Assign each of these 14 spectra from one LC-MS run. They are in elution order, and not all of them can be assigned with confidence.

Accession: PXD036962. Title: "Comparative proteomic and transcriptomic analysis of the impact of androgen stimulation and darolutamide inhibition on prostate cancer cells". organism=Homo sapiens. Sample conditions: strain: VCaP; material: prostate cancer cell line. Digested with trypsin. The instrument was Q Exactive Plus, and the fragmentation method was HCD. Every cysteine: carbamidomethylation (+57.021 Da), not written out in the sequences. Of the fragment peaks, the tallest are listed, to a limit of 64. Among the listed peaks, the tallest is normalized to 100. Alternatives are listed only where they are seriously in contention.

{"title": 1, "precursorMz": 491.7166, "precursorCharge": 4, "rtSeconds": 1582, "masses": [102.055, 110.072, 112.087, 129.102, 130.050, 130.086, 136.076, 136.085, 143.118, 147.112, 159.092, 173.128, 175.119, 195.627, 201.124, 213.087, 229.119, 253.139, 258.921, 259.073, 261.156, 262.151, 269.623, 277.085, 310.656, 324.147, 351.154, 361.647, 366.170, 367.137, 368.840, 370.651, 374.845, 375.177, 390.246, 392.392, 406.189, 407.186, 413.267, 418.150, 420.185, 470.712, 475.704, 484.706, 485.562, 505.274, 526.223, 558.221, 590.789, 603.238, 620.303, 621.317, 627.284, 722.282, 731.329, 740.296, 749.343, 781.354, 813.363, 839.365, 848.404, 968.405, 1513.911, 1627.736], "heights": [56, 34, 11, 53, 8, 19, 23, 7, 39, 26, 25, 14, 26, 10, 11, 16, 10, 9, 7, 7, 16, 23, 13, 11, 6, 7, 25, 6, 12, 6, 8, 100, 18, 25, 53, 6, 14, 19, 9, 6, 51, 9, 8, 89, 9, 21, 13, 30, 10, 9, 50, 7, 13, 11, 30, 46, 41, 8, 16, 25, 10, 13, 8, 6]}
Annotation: 102.055 immonium E, 110.072 immonium H, 112.087 immonium R-NH3, 129.102 y1-H2O, 130.086 y1-NH3, 147.112 y1, 195.627 y3++, 201.124 int(VE-CO), 229.119 int(VE), 253.139 y4++, 259.073 int(EM[Oxidation]-H2O), 269.623 b4++, 277.085 int(EM[Oxidation]), 310.656 y5++, 361.647 b6-H2O++, 366.170 y6-H2O++, 370.651 b6++, 375.177 y6++, 390.246 y3, 406.189 b3-NH3, 420.185 b7++, 475.704 b8-H2O++, 484.706 b8++, 505.274 y4, 558.221 b9++, 620.303 y5, 722.282 b6-H2O, 731.329 y6-H2O, 740.296 b6, 749.343 y6, 839.365 b7, 848.404 y7, 968.405 b8
Match: HREDSDVEM[Oxidation]VEDDSRK via the M+1 peak, 0.99
Mods: oxidation on M9
Protein match: DNA mismatch repair protein Mlh1 (MLH1, P40692)
Measured neutral mass: 1962.837 Da (M+1 peak)

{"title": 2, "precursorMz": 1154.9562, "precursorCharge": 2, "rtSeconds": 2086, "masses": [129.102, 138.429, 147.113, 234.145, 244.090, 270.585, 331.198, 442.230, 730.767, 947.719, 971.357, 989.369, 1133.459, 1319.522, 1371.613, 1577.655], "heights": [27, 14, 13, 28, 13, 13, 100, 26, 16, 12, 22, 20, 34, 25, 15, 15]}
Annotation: 129.102 y1-H2O, 147.113 y1, 234.145 y2, 244.090 b3, 331.198 y3, 442.230 y4-NH3, 971.357 b9-H2O, 989.369 b9, 1133.459 y10
Match: GADEDDEKEWGDDEEEQPSK via the M+1 peak, 0.90
Mods: none
Protein match: Spliceosome associated factor 3, U4/U6 recycling protein (SART3, Q15020)
Measured neutral mass: 2307.898 Da (M+1 peak)

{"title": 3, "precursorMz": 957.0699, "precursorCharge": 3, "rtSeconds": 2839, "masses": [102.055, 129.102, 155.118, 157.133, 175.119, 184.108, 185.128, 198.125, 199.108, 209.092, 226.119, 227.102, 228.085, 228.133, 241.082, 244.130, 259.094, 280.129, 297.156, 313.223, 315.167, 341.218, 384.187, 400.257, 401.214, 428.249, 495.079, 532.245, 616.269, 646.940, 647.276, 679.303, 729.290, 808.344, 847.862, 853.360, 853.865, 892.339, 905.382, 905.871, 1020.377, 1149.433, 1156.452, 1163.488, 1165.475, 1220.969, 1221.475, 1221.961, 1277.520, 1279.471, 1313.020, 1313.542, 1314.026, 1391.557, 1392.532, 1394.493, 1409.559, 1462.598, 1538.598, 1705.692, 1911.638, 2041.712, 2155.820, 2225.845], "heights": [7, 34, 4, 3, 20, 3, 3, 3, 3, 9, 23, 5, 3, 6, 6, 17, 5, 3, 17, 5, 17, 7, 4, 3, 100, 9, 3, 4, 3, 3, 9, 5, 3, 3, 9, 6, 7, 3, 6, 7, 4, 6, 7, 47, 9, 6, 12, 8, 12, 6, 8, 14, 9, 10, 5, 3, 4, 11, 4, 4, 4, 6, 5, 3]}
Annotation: 102.055 immonium E, 157.133 int(AL-CO), 175.119 y1, 185.128 int(AL), 226.119 b2-H2O, 227.102 b2-NH3, 241.082 int(EE-H2O), 244.130 b2, 259.094 int(EE), 297.156 b3-H2O, 313.223 int(KAL), 315.167 b3, 384.187 y3-NH3, 400.257 a4, 401.214 y3, 428.249 b4, 679.303 y5, 808.344 y6, 847.862 y13++, 853.360 b14++, 853.865 b14++ isotope, 905.382 y14++, 1156.452 y18++, 1163.488 y9, 1220.969 y19++, 1221.475 y19++ isotope, 1277.520 y20++, 1313.020 y21++, 1313.542 b11-NH3, 1538.598 y12, 1705.692 b14
Match: DKALEEEEDDRPYDPEEEYDPER via the M+1 peak, 0.99
Mods: none
Protein match: Death-inducer obliterator 1 (DIDO1, Q9BTC0)
Measured neutral mass: 2868.188 Da (M+1 peak)

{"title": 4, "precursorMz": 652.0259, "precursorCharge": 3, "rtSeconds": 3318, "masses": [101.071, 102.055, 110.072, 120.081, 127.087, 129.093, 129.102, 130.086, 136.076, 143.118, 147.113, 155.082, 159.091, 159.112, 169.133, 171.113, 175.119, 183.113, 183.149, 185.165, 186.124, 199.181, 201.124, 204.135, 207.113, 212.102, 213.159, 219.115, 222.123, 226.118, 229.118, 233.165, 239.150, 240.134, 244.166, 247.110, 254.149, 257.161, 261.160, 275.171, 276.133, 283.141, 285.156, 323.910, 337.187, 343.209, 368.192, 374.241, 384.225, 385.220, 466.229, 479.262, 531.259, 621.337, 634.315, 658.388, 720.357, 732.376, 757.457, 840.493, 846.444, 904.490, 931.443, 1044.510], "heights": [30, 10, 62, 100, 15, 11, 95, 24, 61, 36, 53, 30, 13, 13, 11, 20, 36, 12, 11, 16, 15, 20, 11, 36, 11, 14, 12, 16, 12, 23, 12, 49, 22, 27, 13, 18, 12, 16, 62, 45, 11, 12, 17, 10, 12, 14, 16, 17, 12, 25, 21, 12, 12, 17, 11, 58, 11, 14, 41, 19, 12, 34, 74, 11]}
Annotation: 101.071 a1, 120.081 b2-H2O++, 129.102 y1-H2O, 130.086 y1-NH3, 147.113 y1, 186.124 y2-H2O, 204.135 y2, 226.118 int(GPA), 239.150 b2-H2O, 240.134 b2-NH3, 244.166 y5++, 254.149 int(PGV), 257.161 b2, 275.171 y3, 283.141 int(QPG), 285.156 int(GNL), 368.192 b3-NH3, 374.241 y4, 384.225 int(VGNL), 385.220 b3, 479.262 int(PGVGPA), 621.337 b6-NH3, 658.388 y7, 757.457 y8, 840.493 y9-CH4SO, 846.444 b9-NH3, 904.490 y9
Match: QKQPGVGPASVM[Oxidation]VGNLVAGK via the M+1 peak, 0.99
Mods: oxidation on M12
Protein match: Disco-interacting protein 2 homolog B (DIP2B, Q9P265)
Measured neutral mass: 1953.056 Da (M+1 peak)

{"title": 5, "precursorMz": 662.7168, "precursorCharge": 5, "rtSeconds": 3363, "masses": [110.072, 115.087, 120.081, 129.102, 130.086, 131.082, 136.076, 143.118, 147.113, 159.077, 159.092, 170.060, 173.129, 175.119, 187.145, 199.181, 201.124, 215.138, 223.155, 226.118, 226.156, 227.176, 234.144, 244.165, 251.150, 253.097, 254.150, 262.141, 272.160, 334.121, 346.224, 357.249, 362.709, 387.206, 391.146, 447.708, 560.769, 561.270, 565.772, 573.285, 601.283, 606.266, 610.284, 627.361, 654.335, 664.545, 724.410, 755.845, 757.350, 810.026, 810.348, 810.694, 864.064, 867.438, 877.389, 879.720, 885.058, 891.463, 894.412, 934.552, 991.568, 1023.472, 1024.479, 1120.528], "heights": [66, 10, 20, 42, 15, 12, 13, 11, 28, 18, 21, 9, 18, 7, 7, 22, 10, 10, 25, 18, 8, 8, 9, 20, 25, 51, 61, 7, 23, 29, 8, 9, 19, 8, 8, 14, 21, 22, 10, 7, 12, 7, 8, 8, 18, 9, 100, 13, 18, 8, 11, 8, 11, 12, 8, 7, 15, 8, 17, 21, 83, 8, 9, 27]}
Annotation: 110.072 immonium H, 120.081 immonium F, 129.102 y1-H2O, 130.086 y1-NH3, 131.082 a2, 136.076 immonium Y, 147.113 y1, 159.077 b2, 244.165 a3, 254.150 b3-H2O, 262.141 y2, 272.160 b3, 447.708 y7++, 565.772 y9++, 606.266 int(PQHQN[Deamidated]), 610.284 y5, 755.845 y12++, 757.350 y6, 810.026 y20+++, 877.389 y7-NH3, 885.058 y22+++, 894.412 y7
Match: ASLLTGLPQHQN[Deamidated]GM[Oxidation]YGLHQDVHHFNSFDK via the M+1 peak, 0.80; alternatively other, 0.20
Measured neutral mass: 3308.548 Da (M+1 peak)

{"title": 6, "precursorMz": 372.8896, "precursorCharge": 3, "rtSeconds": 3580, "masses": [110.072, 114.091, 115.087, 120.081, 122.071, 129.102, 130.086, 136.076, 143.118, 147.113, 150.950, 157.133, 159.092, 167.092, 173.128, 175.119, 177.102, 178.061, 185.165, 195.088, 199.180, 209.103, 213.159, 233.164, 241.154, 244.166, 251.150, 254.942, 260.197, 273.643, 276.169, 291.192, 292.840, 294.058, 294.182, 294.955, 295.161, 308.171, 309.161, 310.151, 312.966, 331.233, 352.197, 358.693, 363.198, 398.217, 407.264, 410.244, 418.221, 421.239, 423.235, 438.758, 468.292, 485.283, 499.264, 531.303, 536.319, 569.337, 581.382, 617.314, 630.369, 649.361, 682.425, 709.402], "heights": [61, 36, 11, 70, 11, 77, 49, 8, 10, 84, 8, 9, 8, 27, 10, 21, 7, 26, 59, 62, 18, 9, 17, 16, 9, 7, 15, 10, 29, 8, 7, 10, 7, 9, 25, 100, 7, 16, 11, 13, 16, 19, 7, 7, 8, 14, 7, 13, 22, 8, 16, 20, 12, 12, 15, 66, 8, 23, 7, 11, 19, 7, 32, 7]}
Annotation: 110.072 immonium H, 114.091 a1, 129.102 y1-H2O, 130.086 y1-NH3, 147.113 y1, 213.159 a2, 241.154 b2, 260.197 y2, 276.169 y5-H2O++, 292.840 y8+++, 308.171 int(GHL), 310.151 int(THA), 331.233 y3, 352.197 int(HLT), 410.244 y7++, 423.235 int(LTHA), 438.758 y8++, 468.292 y4, 569.337 y5, 649.361 b6, 682.425 y6
Match: [Formyl]-IVGHLTHALK, 0.85; alternatively other, 0.15
Mods: formylation on the N-terminus
Protein match: Acetyl-CoA acetyltransferase, mitochondrial (ACAT1, P24752)
Measured neutral mass: 1115.647 Da

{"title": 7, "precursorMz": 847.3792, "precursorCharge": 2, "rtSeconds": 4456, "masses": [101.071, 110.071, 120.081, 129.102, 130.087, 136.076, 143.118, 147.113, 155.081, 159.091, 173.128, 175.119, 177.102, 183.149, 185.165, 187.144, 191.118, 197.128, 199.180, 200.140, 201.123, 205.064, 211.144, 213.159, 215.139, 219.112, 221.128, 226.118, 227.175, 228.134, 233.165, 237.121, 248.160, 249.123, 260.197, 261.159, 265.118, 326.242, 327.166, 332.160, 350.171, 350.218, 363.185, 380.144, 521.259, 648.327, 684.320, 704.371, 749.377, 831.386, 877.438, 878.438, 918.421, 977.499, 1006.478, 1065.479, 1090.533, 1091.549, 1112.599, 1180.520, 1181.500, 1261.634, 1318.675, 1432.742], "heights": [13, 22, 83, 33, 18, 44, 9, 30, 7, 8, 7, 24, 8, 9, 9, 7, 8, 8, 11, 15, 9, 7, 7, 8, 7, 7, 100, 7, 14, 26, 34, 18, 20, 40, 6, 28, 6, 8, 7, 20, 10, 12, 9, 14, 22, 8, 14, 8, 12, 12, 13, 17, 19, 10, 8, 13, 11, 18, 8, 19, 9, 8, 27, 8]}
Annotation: 120.081 immonium F, 129.102 y1-H2O, 130.087 y1-NH3, 136.076 immonium Y, 147.113 y1, 221.128 a2, 237.121 int(TY-CO), 248.160 y2, 249.123 b2, 265.118 int(TY), 332.160 b3-H2O, 350.171 b3, 363.185 y3, 380.144 int(TYD), 521.259 y5, 684.320 y6, 831.386 y7, 918.421 y8, 1065.479 y9, 1180.520 y10
Match: TFTYDFSFYSADTK via the M+1 peak, 0.99
Mods: none
Protein match: Kinesin-like protein KIF16B (KIF16B, Q96L93)
Measured neutral mass: 1692.744 Da (M+1 peak)

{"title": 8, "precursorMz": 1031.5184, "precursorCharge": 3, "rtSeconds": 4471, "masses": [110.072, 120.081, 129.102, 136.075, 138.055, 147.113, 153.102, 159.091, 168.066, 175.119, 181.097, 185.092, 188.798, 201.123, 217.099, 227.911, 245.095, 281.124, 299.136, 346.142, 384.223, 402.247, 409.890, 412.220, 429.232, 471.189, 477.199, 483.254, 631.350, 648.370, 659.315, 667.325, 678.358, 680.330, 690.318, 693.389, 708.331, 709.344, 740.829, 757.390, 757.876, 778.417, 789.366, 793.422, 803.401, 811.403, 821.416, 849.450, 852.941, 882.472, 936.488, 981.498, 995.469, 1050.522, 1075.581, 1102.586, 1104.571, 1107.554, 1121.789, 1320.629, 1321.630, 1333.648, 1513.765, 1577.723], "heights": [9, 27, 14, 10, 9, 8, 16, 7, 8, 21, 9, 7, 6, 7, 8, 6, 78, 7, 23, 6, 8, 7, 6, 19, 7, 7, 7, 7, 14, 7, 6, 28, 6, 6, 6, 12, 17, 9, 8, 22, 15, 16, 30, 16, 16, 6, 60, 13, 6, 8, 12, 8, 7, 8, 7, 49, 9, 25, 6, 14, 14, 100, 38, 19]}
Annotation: 110.072 immonium H, 120.081 immonium F, 175.119 y1, 185.092 int(SP), 217.099 int(PM[Oxidation]-CO), 245.095 int(PM[Oxidation]), 281.124 int(PSN-H2O), 299.136 int(PSN), 402.247 y3, 412.220 int(PSNL), 471.189 int(PM[Oxidation]PE), 631.350 y5, 667.325 y12++, 680.330 a7, 690.318 b7-H2O, 708.331 b7, 757.390 b15++, 778.417 y6, 789.366 y14++, 793.422 a8, 803.401 b8-H2O, 821.416 b8, 849.450 y7, 936.488 y8, 1050.522 y9, 1102.586 b11, 1107.554 y10, 1333.648 y12, 1577.723 y14
Match: TGSPLDHLPIAPSNLPM[Oxidation]PEGNSAFTQQVR via the M+2 peak, 0.85; alternatively TGSPLDHLPIAPSN[Deamidated]LPM[Oxidation]PEGNSAFTQQVR via the M+1 peak, 0.05
A deamidated peptide is hard to tell from a heavier isotope of the unmodified one.
Mods: oxidation on M17
Protein match: Mediator of RNA polymerase II transcription subunit 12 (MED12, Q93074)
Measured neutral mass: 3091.533 Da (M+2 peak)

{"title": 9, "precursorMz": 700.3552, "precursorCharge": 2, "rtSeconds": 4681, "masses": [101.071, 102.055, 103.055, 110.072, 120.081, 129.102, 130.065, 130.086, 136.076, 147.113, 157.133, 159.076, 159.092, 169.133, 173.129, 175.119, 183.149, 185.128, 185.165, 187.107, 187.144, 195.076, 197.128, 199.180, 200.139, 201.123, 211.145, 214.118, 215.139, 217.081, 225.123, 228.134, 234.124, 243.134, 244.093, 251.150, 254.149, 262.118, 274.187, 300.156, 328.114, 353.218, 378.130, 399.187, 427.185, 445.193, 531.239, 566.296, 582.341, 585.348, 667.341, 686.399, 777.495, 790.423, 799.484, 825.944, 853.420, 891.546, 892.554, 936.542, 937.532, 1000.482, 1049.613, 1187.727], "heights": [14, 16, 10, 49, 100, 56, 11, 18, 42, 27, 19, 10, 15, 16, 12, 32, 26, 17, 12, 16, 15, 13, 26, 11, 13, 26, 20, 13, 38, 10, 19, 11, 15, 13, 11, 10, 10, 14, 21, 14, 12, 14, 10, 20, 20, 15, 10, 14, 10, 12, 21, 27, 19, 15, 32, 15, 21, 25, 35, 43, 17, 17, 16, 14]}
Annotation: 102.055 a1, 120.081 immonium F, 129.102 y1-H2O, 130.086 y1-NH3, 147.113 y1, 159.092 immonium W, 200.139 y2-H2O, 201.123 y2-NH3, 215.139 a2, 225.123 b2-H2O, 243.134 b2, 300.156 b3, 566.296 y6, 667.341 y7, 853.420 y8, 1000.482 y9
Match: ELGVFWTGSGFAK via the M+1 peak, 0.99
Mods: none
Protein match: Signal peptide peptidase-like 2B (SPPL2B, Q8TCT7)
Measured neutral mass: 1398.696 Da (M+1 peak)

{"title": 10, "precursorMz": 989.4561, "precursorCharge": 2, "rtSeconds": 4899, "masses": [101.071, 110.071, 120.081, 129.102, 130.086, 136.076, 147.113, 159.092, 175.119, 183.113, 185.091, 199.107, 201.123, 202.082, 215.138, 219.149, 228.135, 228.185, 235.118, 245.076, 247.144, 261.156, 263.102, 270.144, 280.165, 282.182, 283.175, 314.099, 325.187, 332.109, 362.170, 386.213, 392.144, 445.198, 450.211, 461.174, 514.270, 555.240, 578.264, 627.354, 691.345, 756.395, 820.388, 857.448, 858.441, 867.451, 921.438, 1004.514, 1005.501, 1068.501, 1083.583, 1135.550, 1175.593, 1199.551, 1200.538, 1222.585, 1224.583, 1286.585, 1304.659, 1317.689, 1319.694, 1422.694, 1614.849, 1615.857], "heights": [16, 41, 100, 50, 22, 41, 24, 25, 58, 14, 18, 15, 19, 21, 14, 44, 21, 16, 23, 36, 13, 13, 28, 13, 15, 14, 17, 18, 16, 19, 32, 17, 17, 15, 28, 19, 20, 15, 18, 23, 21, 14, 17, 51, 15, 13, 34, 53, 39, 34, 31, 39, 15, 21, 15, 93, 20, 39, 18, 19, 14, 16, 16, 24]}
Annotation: 101.071 immonium Q, 120.081 immonium F, 175.119 y1, 219.149 a2, 247.144 b2, 314.099 int(DES-H2O), 332.109 int(DES), 362.170 b3, 386.213 y3-CH4SO, 392.144 int(FDE), 450.211 y3, 514.270 y4-CH4SO, 578.264 y4, 627.354 y5-CH4SO, 691.345 y5, 756.395 y6-CH4SO, 820.388 y6, 857.448 y7-CH4SO, 921.438 y7, 1004.514 y8-CH4SO, 1068.501 y8, 1135.550 y9-CH4SO, 1199.551 y9, 1222.585 y10-CH4SO, 1286.585 b11, 1422.694 y12-CH4SO
Match: VFDESLSMFTELQQM[Oxidation]R via the M+1 peak, 0.99
Mods: oxidation on M15
Protein match: Peptidylprolyl isomerase domain and WD repeat-containing protein 1 (PPWD1, Q96BP3)
Measured neutral mass: 1976.898 Da (M+1 peak)

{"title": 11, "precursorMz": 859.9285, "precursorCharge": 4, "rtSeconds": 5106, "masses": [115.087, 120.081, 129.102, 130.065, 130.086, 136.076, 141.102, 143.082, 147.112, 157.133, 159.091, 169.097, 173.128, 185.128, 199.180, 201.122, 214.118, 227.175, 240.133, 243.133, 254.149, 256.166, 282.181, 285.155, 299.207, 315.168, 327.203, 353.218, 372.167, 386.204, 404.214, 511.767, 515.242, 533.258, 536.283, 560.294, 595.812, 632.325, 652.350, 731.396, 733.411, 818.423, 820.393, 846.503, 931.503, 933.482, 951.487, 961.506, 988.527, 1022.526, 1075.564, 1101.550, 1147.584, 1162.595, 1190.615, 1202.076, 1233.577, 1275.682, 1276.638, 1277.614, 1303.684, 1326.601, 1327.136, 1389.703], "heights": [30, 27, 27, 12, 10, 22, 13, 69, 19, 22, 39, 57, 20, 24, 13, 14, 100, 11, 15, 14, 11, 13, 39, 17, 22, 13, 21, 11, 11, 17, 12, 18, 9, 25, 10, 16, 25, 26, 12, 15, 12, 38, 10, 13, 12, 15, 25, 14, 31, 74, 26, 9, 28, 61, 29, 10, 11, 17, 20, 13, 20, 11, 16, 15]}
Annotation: 115.087 a2, 129.102 y1-H2O, 130.086 y1-NH3, 143.082 b2, 147.112 y1, 159.091 immonium W, 214.118 b3, 256.166 int(AAL), 285.155 int(VNA), 299.207 a4, 315.168 int(TVN), 327.203 b4, 372.167 int(NAW), 386.204 int(ATVN), 733.411 y6, 846.503 y7, 951.487 b10-H2O, 961.506 y8, 1022.526 b11-H2O, 1147.584 y10, 1233.577 y21++, 1276.638 y11, 1389.703 y12
Match: AAALATVNAWAEQTGM[Oxidation]KEWLEGEDLSEELKK via the M+2 peak, 0.80; alternatively AAALATVNAWAEQTGMKEW[Oxidation]LEGEDLSEELKK via the M+2 peak, 0.05; alternatively other, 0.15
The fragments leave the site open.
Protein match: Cytoskeleton-associated protein 5 (CKAP5, Q14008)
Measured neutral mass: 3435.685 Da (M+2 peak)

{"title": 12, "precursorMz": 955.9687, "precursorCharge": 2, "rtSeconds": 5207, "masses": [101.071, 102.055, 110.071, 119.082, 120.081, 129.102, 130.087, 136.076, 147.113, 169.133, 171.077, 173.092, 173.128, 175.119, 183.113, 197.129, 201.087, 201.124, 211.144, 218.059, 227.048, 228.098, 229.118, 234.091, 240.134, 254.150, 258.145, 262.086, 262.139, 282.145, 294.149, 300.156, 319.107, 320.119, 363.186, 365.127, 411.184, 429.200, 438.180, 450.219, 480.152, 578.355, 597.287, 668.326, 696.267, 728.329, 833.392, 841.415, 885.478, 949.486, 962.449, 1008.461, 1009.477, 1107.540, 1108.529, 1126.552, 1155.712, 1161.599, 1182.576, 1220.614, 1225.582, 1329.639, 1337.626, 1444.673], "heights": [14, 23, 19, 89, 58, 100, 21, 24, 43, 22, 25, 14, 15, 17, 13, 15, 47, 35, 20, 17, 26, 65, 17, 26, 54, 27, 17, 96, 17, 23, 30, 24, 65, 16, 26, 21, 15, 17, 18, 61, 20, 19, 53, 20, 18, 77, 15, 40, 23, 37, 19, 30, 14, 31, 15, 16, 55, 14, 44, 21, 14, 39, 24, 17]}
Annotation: 102.055 a1, 120.081 immonium F, 129.102 y1-H2O, 130.087 y1-NH3, 147.113 y1, 173.092 a2, 201.087 b2, 282.145 b3-H2O, 294.149 y2, 300.156 b3, 411.184 b4-H2O, 429.200 b4, 480.152 int(NW[Dioxidation]M[Oxidation]), 668.326 b6-H2O, 885.478 y7-CH4SO, 949.486 y7, 962.449 b8, 1161.599 y9-CH4SO, 1225.582 y9, 1337.626 y10-NH3
Match: EAVEKEFEPLLNW[Dioxidation]M[Oxidation]K, 0.85; alternatively other, 0.15
Mods: dioxidation on W13 and oxidation on M14
Protein match: Endoplasmin (HSP90B1, P14625)
Measured neutral mass: 1909.923 Da

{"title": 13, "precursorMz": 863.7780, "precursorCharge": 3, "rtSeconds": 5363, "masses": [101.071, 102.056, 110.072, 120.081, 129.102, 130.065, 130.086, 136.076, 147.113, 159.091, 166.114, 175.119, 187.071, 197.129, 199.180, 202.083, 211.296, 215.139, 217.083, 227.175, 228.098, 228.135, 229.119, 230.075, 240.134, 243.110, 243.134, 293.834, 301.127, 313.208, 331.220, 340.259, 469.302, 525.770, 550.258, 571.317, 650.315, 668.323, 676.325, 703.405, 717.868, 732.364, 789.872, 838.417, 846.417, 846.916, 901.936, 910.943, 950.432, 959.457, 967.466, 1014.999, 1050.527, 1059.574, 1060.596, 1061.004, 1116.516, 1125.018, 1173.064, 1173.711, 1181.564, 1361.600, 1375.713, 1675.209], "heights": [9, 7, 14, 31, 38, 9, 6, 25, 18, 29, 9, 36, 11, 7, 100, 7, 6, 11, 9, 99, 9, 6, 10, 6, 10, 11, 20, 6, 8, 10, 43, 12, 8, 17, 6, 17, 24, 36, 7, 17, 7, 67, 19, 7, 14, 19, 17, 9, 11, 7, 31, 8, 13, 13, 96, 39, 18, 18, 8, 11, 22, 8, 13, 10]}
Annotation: 101.071 immonium Q, 102.056 immonium E, 120.081 immonium F, 159.091 immonium W, 166.114 y2++, 175.119 y1, 199.180 a2, 202.083 int(ND-CO), 215.139 int(LE-CO), 227.175 b2, 229.119 int(LD), 230.075 int(ND), 243.110 int(NQ), 243.134 int(LE), 301.127 int(WN), 313.208 y2-H2O, 331.220 y2, 340.259 b3, 469.302 b4, 525.770 y8++, 732.364 y12++, 789.872 y13++, 846.417 y14++, 846.916 y14++ isotope, 901.936 y15-NH3++, 967.466 y16++, 1050.527 y8, 1116.516 y18-NH3++, 1125.018 y18++, 1173.064 y19-NH3++, 1181.564 y19++
Match: LLLEWNQLDLANDEIFTNDRR via the M+1 peak, 0.99
Mods: none
Protein match: Transient receptor potential cation channel subfamily M member 8 (TRPM8, Q7Z2W7)
Measured neutral mass: 2588.312 Da (M+1 peak)

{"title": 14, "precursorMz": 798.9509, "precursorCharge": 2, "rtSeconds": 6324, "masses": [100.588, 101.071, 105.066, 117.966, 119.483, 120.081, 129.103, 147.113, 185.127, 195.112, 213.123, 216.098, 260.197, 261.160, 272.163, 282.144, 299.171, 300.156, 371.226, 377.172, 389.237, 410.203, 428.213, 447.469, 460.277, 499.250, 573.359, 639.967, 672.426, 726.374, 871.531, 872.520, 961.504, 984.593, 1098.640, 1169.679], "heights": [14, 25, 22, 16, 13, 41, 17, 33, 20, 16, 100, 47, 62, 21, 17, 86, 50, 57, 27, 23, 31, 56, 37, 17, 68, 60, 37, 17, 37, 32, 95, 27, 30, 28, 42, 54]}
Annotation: 101.071 immonium Q, 129.103 y1-H2O, 147.113 y1, 185.127 a2, 195.112 b2-H2O, 213.123 b2, 216.098 int(SQ), 260.197 y2, 272.163 a3, 282.144 b3-H2O, 299.171 int(ANI), 300.156 b3, 371.226 y3-H2O, 389.237 y3, 410.203 b4-H2O, 428.213 b4, 460.277 y4, 499.250 b5, 573.359 y5, 672.426 y6, 726.374 b7, 871.531 y8, 984.593 y9, 1098.640 y10, 1169.679 y11
Match: [Formyl]-LASQANIAQVLAELK, 0.90
Mods: formylation on the N-terminus
Measured neutral mass: 1595.887 Da